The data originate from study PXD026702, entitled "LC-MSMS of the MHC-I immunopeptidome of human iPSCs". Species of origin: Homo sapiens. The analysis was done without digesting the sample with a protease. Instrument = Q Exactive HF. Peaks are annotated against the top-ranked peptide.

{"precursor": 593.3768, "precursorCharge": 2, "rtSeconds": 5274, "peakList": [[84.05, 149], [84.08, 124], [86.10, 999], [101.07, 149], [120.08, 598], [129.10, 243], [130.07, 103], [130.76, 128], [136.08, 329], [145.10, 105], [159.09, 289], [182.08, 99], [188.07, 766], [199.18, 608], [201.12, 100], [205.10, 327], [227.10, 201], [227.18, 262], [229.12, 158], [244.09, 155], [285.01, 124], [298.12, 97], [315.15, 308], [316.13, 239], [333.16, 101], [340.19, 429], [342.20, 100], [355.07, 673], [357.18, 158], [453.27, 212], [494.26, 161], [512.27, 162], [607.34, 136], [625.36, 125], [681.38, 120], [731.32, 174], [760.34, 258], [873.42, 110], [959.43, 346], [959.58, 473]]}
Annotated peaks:
959.58  y9
227.18  b2 +LL
199.18  a2
342.20  internal EIV
84.05  Imm-E-H2O
84.08  Imm-K-NH3
86.10  Imm-L/I
Top hit: LLSEIVGTIKL
Estimated probability: 0.45
Measured neutral mass: 1184.739 Da